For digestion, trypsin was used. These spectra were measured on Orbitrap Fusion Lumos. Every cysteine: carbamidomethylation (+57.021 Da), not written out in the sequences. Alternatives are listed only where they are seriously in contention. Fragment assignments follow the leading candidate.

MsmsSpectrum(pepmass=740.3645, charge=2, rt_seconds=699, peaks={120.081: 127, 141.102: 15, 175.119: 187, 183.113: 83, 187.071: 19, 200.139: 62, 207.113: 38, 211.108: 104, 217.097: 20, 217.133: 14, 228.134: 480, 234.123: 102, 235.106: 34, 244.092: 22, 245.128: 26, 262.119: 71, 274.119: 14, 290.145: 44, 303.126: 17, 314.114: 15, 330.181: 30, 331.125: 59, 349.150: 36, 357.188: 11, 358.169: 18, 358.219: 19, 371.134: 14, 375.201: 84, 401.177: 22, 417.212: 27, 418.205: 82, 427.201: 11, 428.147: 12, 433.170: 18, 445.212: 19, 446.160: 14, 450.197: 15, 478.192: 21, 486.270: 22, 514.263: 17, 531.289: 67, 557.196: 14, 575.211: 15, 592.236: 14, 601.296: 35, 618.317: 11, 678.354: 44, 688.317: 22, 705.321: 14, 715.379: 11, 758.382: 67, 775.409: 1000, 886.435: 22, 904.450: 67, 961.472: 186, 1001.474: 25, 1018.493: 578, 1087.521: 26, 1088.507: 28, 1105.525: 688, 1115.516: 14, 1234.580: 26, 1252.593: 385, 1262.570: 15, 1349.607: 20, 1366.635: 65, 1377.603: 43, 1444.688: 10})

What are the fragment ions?
775.409 -> y(6); 1105.525 -> y(10); 1018.493 -> y(9); 228.134 -> b(2); 1252.593 -> y(11); 175.119 -> y(1); 961.472 -> y(8); 120.081 -> imm F; 211.108 -> b(2)-17; 234.123 -> internal NF-28; 375.201 -> b(3); 418.205 -> y(3); 262.119 -> internal NF; 758.382 -> y(6)-17; 531.289 -> y(4); 904.450 -> y(7); 1366.635 -> y(12); 200.139 -> a(2); 331.125 -> internal SGGE; 290.145 -> y(2); 678.354 -> y(5); 207.113 -> internal FS-28; 349.150 -> internal NFS; 601.296 -> internal PFLQD; 235.106 -> internal FS; 1088.507 -> y(10)-17; 1087.521 -> y(10)-18; 245.128 -> internal PF; 1234.580 -> y(11)-18; 1001.474 -> y(9)-17; 244.092 -> internal QD; 401.177 -> y(3)-17; 886.435 -> y(7)-18; 486.270 -> internal PFLQ; 217.097 -> internal FS-18; 1349.607 -> y(12)-17; 445.212 -> b(4)-17; 187.071 -> internal GE; 514.263 -> y(4)-17; 217.133 -> internal PF-28; 705.321 -> b(7); 357.188 -> b(3)-18

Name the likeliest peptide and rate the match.
INFSGGEPFLQDR (confidence 0.99)

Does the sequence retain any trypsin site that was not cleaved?
None were missed.